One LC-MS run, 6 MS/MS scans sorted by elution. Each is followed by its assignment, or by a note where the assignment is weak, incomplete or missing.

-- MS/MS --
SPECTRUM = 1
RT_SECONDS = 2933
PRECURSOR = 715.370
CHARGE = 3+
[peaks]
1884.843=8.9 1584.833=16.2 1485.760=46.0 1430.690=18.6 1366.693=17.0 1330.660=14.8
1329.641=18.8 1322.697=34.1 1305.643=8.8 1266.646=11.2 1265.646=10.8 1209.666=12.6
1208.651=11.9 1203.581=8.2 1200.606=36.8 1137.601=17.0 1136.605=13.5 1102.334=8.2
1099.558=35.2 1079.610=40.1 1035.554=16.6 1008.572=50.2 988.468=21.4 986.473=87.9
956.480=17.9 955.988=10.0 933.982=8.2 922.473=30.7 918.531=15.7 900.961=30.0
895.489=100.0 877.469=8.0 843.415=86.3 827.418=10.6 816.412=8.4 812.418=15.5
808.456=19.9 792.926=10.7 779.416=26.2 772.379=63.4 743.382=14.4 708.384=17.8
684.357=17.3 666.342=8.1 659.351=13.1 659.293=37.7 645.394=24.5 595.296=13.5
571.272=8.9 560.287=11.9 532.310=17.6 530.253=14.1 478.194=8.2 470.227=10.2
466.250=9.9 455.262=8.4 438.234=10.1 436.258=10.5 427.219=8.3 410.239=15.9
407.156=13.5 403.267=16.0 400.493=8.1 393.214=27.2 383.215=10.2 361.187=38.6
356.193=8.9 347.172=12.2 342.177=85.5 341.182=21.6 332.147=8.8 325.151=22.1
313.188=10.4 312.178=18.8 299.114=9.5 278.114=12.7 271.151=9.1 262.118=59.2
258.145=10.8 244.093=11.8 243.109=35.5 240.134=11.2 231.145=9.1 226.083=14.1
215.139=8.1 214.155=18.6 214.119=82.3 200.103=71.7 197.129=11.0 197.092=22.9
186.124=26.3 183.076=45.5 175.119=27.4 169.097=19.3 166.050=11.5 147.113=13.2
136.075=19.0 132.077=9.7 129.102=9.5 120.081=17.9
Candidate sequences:
* AQFNVVYNEAISYLEK(+57.02)AK [leaning]
Fragment ions:
m/z 120.081: immonium F
m/z 129.102: y1-H2O
m/z 136.075: immonium Y
m/z 147.113: y1
m/z 183.076: b2-NH3
m/z 200.103: b2
m/z 258.145: y4-NH3(2+)
m/z 313.188: NVV internal
m/z 347.172: b3
m/z 361.187: FNV internal
m/z 403.267: y3
m/z 407.156: YNE internal
m/z 478.194: YNEA internal
m/z 532.310: y4
m/z 560.287: b5
m/z 645.394: y5
m/z 659.351: b6
m/z 743.382: y12(2+)
m/z 808.456: y6
m/z 895.489: y7
m/z 1008.572: y8
m/z 1079.610: y9
m/z 1208.651: y10
m/z 1322.697: y11
m/z 1485.760: y12
m/z 1584.833: y13

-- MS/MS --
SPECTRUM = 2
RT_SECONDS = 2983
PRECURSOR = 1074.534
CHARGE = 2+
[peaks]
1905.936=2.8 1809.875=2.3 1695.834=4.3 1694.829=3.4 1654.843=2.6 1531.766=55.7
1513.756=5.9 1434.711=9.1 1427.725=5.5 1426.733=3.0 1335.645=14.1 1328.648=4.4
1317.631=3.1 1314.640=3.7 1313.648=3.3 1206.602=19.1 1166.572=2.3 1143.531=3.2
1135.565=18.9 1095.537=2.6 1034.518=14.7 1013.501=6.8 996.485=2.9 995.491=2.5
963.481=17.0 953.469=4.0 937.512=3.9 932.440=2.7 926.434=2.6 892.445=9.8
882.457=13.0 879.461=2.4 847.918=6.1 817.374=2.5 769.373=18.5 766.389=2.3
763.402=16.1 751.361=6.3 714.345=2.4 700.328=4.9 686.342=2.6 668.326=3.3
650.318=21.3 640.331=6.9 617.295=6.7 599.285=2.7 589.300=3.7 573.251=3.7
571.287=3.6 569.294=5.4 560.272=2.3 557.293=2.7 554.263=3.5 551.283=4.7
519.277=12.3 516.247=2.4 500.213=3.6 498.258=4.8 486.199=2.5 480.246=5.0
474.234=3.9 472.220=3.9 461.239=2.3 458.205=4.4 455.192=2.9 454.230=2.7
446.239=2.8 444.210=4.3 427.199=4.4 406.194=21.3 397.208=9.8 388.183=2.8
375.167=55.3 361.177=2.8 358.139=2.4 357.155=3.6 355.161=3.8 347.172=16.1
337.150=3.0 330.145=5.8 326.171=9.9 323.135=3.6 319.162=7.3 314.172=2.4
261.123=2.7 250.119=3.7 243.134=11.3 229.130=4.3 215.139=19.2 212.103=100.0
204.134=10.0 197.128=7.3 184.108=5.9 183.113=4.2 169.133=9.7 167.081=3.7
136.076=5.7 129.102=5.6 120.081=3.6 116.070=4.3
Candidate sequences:
* VE(+14.02)PNYPVEATAAEIMLSDGK [fairly confident]
Fragment ions:
m/z 129.102: y1-H2O
m/z 136.076: immonium Y
m/z 169.133: PV-CO internal
m/z 184.108: PN-CO internal
m/z 197.128: PV internal
m/z 204.134: y2
m/z 212.103: PN internal
m/z 215.139: a2
m/z 243.134: b2
m/z 261.123: YP internal
m/z 314.172: AEI internal
m/z 319.162: y3
m/z 326.171: PVE internal
m/z 337.150: E(+14.02)PN-H2O internal
m/z 355.161: E(+14.02)PN internal
m/z 375.167: PNY internal
m/z 388.183: y4-H2O
m/z 397.208: PVEA internal
m/z 406.194: y4
m/z 454.230: b4
m/z 472.220: PNYP internal
m/z 474.234: NYPV internal
m/z 498.258: PVEAT internal
m/z 519.277: y5
m/z 569.294: PVEATA internal
m/z 571.287: PNYPV internal
m/z 589.300: a5
m/z 599.285: b5-H2O
m/z 617.295: b5
m/z 650.318: y6
m/z 668.326: y13(2+)
m/z 700.328: PNYPVE internal
m/z 714.345: b6
m/z 763.402: y7
m/z 766.389: y15(2+)
m/z 847.918: y16(2+)
m/z 892.445: y8
m/z 953.469: y18(2+)
m/z 963.481: y9
m/z 995.491: b9-H2O
m/z 1013.501: b9
m/z 1034.518: y10
m/z 1135.565: y11
m/z 1206.602: y12
m/z 1317.631: y13-H2O
m/z 1335.645: y13
m/z 1434.711: y14
m/z 1513.756: y15-H2O
m/z 1531.766: y15
m/z 1694.829: y16
m/z 1695.834: y16 iso1
m/z 1905.936: y18

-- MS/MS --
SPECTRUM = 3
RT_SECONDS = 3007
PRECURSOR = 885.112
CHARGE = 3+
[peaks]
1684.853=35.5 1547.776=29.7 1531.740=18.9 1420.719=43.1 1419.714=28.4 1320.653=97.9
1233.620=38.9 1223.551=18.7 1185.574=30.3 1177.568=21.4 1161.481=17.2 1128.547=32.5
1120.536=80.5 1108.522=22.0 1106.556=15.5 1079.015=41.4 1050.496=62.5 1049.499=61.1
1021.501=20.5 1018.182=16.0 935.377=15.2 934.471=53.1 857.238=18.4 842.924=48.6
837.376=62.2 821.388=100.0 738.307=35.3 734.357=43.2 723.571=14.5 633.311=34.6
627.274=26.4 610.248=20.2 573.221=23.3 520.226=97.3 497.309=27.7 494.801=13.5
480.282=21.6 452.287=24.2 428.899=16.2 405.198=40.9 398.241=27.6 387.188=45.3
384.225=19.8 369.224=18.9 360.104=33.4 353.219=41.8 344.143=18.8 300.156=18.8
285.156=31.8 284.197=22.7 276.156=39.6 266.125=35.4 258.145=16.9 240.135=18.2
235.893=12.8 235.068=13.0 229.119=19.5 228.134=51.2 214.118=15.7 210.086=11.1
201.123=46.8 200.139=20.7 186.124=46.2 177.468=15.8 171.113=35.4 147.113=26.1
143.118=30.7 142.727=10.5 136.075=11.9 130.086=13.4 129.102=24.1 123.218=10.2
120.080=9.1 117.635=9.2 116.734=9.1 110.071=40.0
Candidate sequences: none found

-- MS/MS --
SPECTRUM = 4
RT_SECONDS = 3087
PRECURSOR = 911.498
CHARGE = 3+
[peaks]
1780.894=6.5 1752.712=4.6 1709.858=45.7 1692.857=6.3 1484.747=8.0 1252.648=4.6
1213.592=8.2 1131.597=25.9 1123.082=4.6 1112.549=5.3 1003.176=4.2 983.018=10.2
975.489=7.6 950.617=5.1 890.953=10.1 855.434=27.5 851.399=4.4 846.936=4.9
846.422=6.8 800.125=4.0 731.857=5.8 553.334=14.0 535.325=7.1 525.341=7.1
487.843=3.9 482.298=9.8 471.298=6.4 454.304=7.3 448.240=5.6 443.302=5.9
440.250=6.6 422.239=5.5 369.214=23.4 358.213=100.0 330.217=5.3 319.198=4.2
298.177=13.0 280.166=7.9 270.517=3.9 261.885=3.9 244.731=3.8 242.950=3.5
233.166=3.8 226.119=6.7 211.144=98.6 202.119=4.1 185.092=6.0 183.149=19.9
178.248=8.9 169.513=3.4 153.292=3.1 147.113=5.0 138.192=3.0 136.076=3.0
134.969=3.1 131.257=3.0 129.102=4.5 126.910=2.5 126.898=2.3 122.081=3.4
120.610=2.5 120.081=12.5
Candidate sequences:
* (+26.02)-LAFLPSLALAPQGTITHFGSHVEATK [fairly confident]
Fragment ions:
m/z 120.081: immonium F
m/z 129.102: y1-H2O
m/z 147.113: y1
m/z 183.149: a2
m/z 185.092: PS internal
m/z 211.144: b2
m/z 226.119: PQ internal
m/z 280.166: LPS-H2O internal
m/z 298.177: LPS internal
m/z 319.198: y3
m/z 330.217: a3
m/z 358.213: b3
m/z 369.214: PSLA internal
m/z 443.302: a4
m/z 448.240: y4
m/z 471.298: b4
m/z 482.298: PSLAL internal
m/z 553.334: PSLALA internal
m/z 846.422: y16-H2O(2+)
m/z 855.434: y16(2+)
m/z 890.953: y17(2+)
m/z 975.489: y9
m/z 983.018: y19(2+)
m/z 1112.549: y10
m/z 1123.082: y22-NH3(2+)
m/z 1131.597: y22(2+)
m/z 1213.592: y11
m/z 1484.747: y14
m/z 1709.858: y16
m/z 1780.894: y17

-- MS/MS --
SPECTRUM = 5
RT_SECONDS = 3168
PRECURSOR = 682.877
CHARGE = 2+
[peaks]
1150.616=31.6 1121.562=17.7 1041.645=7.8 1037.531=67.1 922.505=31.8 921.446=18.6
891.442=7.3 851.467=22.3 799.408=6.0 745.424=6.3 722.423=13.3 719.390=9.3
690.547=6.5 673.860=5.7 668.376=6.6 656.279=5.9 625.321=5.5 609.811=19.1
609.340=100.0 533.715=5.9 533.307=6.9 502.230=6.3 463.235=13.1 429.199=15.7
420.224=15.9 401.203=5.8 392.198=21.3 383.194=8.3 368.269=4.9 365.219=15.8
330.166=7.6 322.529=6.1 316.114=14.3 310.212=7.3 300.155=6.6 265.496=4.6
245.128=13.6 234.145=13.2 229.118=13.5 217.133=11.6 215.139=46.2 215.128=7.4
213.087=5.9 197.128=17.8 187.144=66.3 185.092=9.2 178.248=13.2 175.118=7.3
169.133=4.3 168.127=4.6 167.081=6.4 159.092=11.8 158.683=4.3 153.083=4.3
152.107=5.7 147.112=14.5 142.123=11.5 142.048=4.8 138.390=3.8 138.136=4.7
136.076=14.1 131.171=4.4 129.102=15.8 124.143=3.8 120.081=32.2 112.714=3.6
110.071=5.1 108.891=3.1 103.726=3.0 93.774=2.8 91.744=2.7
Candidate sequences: no peptide assigned

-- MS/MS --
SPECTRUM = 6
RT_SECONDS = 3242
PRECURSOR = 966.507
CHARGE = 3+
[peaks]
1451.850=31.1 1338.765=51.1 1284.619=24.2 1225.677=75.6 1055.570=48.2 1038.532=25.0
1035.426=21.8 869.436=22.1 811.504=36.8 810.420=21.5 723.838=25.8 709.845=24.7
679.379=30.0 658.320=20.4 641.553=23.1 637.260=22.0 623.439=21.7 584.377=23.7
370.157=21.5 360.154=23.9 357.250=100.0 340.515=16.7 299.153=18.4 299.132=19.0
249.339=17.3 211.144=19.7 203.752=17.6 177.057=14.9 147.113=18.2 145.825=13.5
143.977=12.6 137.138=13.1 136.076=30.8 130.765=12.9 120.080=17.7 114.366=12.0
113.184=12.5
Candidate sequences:
* MPPKLENPFDNYIIGLDEGAVNIPLK [tentative]
* MPPKLENPFDNYILGLDEGAVNIPLK [tentative]
Mass alone cannot separate the I and L versions.
Fragment ions, assuming the first:
m/z 120.080: immonium F
m/z 136.076: immonium Y
m/z 147.113: y1
m/z 211.144: IP internal
m/z 357.250: y3
m/z 360.154: PFD internal
m/z 584.377: y5
m/z 637.260: PFDNY internal
m/z 679.379: PPKLEN internal
m/z 723.838: b12(2+)
m/z 810.420: b7
m/z 811.504: y8
m/z 1055.570: y10
m/z 1225.677: y12
m/z 1338.765: y13
m/z 1451.850: y14

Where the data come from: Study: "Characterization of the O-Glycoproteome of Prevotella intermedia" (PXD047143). The origin of the sample is Prevotella intermedia ATCC 25611 = DSM 20706. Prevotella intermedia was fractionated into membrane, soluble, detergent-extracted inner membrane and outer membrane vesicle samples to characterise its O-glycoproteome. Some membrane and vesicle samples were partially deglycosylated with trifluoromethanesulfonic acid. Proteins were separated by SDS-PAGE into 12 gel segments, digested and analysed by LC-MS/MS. Sample conditions: strain: ATCC 25611. Proteins were digested with trypsin. Spectra were acquired on Orbitrap Fusion Lumos.